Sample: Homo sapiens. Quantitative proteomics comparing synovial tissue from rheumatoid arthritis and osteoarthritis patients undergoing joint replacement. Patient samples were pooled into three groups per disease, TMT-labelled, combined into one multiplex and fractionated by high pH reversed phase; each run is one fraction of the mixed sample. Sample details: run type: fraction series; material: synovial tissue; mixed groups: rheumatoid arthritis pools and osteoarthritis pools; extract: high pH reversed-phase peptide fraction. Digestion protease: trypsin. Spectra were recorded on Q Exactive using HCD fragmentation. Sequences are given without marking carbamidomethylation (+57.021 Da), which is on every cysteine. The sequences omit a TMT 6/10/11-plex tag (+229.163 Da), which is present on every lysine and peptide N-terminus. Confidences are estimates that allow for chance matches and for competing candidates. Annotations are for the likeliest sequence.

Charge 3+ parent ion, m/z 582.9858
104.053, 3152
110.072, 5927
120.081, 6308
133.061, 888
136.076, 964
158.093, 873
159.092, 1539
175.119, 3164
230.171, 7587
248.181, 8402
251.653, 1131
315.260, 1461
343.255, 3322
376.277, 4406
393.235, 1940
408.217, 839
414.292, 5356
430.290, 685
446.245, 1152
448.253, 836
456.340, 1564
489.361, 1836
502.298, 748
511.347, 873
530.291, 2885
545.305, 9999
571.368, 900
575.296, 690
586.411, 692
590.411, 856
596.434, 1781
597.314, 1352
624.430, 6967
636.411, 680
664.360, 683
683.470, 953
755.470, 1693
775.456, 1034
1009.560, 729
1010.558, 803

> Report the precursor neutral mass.
1745.936 Da, from (m/z − 1.00728) × 3.

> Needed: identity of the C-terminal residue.
Arginine, i.e. R.

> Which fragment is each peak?
545.305 y5+
230.171 cleaved tag
624.430 b4+
120.081 imm. F
414.292 b2+
343.255 b1+
175.119 y1+
104.053 imm. M
596.434 a4+
755.470 b5+
315.260 a1+
158.093 y1-NH3+
511.347 b3+
448.253 y4+

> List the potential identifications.
IAPLMANFDPSVSR
Chance of being right: 99%

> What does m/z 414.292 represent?
What appears at m/z 414.292 is b2+, namely the first 2 residues (IA), charge 1+.

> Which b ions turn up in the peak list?
b1, b2, b3, b4 and b5.